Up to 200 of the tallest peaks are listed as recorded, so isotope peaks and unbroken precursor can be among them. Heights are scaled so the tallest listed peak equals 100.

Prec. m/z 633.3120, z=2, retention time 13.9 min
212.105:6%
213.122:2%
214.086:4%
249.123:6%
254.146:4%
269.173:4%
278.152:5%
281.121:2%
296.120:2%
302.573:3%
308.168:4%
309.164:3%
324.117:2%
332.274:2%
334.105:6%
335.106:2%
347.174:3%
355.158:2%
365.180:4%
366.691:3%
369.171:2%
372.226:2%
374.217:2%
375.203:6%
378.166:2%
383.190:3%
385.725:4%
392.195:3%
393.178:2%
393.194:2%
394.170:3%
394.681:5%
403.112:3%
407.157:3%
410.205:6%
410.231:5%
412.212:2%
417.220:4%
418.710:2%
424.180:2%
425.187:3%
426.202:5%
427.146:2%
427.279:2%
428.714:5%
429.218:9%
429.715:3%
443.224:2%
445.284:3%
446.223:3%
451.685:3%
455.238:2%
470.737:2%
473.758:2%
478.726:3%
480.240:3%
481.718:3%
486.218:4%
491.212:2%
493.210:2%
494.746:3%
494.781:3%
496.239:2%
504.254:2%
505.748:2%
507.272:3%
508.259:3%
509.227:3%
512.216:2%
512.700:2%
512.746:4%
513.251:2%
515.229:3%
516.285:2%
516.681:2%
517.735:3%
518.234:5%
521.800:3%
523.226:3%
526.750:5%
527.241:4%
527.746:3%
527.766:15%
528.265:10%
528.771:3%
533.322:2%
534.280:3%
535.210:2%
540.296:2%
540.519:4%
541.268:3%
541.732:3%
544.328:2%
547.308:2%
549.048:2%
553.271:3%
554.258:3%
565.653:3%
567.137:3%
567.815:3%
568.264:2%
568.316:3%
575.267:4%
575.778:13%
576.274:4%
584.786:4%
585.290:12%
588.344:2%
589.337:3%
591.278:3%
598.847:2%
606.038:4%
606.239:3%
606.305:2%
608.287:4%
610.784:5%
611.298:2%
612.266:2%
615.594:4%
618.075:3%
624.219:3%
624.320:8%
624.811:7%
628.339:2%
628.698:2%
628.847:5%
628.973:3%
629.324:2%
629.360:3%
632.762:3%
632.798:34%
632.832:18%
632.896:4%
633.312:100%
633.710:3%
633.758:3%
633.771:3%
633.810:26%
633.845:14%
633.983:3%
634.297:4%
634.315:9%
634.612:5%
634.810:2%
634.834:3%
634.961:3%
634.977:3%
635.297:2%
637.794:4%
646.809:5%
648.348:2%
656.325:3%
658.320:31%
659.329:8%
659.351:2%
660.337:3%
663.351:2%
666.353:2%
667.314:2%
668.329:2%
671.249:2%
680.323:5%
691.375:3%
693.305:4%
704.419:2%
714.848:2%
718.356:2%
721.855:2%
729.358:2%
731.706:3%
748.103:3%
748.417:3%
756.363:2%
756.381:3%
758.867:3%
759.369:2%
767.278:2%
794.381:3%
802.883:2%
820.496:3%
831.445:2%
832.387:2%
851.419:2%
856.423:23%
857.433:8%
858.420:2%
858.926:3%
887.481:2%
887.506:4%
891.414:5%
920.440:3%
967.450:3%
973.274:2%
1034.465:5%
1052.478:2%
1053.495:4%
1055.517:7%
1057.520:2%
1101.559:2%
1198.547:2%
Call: PNPTPTPGEPMK
Confidence: 99%
Lower-ranked matches: none found
PTMs: none; Precursor error: -2.2 ppm; Cleavages seen: 7 of 11; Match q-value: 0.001; From protein: Oil body-associated protein 2C (LOC101492455, A0A1S2XCR9); Residues: 18-29; Organism: Cicer arietinum; Neutral mass: 1264.609 Da; Specificity: one end was not made by the enzyme; Stretches of unproven order: P3-T4, P5-T6, P7-G8, M11-K12
Peak identities:
y2 278.152
y3 375.203
y4 504.254
y6 658.320
y8 856.423
y8++ 428.714
y10++ 527.766
y11++ 584.786
b2 212.105
b4 410.205
b9 891.414
y11-H2O++ 575.778
b4-H2O 392.195
b4-NH3 393.178
b6-NH3 591.278
precursor++ 633.312
int(PGEPM) 512.216
y10++ isotope 528.265
y10++ 2nd isotope 528.771
y11-H2O++ isotope 576.274
y6 isotope 659.329
y6 2nd isotope 660.337
y8 isotope 857.433

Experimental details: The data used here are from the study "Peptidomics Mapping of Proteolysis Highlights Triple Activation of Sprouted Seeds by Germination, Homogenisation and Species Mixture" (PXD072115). The study examines how germination, homogenisation of sprouts and co-incubation of homogenates from different species enhance proteolysis of seed proteins. Peptides released from chickpea, lentil, mung bean and broccoli were profiled in soaked seeds, sprouted seeds, and homogenised sprouts incubated alone or mixed with other species. Data acquired on timsTOF Pro.